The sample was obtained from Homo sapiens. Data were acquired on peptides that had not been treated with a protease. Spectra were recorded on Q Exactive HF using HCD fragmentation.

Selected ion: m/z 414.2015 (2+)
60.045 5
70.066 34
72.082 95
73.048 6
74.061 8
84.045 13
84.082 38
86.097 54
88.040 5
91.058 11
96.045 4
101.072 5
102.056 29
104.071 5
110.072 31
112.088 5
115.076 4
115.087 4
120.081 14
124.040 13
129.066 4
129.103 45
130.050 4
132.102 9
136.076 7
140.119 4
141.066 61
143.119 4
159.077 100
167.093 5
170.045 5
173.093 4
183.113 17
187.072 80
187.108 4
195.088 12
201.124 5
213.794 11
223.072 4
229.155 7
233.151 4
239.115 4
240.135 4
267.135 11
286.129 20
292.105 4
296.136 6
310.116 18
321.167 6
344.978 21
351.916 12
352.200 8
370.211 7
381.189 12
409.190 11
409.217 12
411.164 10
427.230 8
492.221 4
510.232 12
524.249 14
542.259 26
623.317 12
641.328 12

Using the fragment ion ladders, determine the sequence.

The precursor ion at m/z 414.2015 carries charge 2+, so its neutral mass is 826.388 Da.

y series, read from the C-terminus, beginning at water plus a proton (19.018):
y1 132.102: +113.084 = L/I
y2 233.151: +101.049 = T
y3 370.211: +137.060 = H
y4 427.230: +57.019 = G
y5 542.259: +115.029 = D
y6 641.328: +99.069 = V
Gap between the last y ion and the whole peptide (MH+): 186.07 = tentatively W, or A + D, or E + G, order unknown

These steps get as far as (186.07 Da)VDGHTL, leaving the gaps open. Each L may be isoleucine.

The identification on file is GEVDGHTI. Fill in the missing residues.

186.07 Da is GE, whose residues add up to 186.064.
Its calculated mass is 826.382 Da, and the precursor gives 826.388.

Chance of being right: 0.99
Marked peaks:
| m/z | ion |
|---|---|
| 132.10 | y1 |
| 233.15 | y2 |
| 370.21 | y3 |
| 427.23 | y4 |
| 542.26 | y5 |
| 641.33 | y6 |
| 321.17 | y6²⁺ |
| 187.07 | b2 |
| 352.20 | y3-H2O |
| 409.22 | y4-H2O |
| 524.25 | y5-H2O |
| 623.32 | y6-H2O |
| 159.08 | a2 |
| 167.09 | internal GH-CO |
| 195.09 | internal GH |
| 239.12 | internal HT |
| 296.14 | internal GHT |
| 310.12 | internal DGH |
| 411.16 | internal DGHT |
| 72.08 | V immonium |
| 74.06 | T immonium |
| 84.05 | E-H2O immonium |
| 86.10 | L/I immonium |
| 88.04 | D immonium |
| 102.06 | E immonium |
| 110.07 | H immonium |